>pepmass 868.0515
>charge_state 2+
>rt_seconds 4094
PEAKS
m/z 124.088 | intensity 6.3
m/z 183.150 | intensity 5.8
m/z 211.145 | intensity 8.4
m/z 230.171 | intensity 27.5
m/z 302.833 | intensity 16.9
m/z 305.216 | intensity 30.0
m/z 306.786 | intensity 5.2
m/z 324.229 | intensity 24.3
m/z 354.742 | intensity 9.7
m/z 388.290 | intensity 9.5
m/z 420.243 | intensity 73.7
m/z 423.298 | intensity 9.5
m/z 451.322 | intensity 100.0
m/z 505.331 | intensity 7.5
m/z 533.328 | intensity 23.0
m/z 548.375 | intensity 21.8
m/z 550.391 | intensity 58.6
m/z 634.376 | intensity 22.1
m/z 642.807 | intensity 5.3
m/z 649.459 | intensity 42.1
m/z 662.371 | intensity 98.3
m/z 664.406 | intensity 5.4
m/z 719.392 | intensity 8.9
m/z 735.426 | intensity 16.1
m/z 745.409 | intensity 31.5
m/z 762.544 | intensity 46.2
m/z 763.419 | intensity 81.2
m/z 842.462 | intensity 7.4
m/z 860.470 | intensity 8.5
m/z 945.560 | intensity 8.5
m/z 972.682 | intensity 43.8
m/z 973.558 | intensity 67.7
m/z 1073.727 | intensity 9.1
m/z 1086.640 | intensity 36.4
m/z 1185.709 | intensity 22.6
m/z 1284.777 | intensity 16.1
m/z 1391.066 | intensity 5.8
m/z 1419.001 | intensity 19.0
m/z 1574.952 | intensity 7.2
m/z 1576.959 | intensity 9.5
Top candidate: (+304.21)-DLETPIIVVK(+304.21), high, 99%
Modifications: a TMTpro tag on the N-terminus and a TMTpro tag on K10
Calculated monoisotopic mass: 1734.0788 Da
Precursor mass error: +5.5 ppm
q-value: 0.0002
From protein: Villin-1 (Vil1, Q62468)
Position in protein: 690-699
Interpreted peaks: y1 = 451.322, b3 = 662.371, b4 = 763.419, b1 = 420.243, b6 = 973.558, y2 = 550.391, y4 = 762.544, y6 = 972.682, y3 = 649.459, b7 = 1086.640, b4-H2O = 745.409, intact tag = 305.216, internal PII = 324.229, b2 = 533.328, b8 = 1185.709, a3 = 634.376, b9 = 1284.777, a4 = 735.426, internal PIIV = 423.298, y7 = 1073.727, a6 = 945.560, b5 = 860.470, internal PI = 211.145, a2 = 505.331, b5-H2O = 842.462, internal PI-CO = 183.150

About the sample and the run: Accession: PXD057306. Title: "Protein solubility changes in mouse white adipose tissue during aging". Origin (species): Mus musculus. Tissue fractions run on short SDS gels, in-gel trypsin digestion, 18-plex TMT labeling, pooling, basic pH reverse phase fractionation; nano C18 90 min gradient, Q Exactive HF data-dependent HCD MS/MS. The sample: run type: fraction series; material: white adipose tissue; fraction: basic pH reverse phase fraction 34. The proteins underwent trypsin digestion. Fragmentation was carried out by HCD, with Q Exactive HF as the instrument.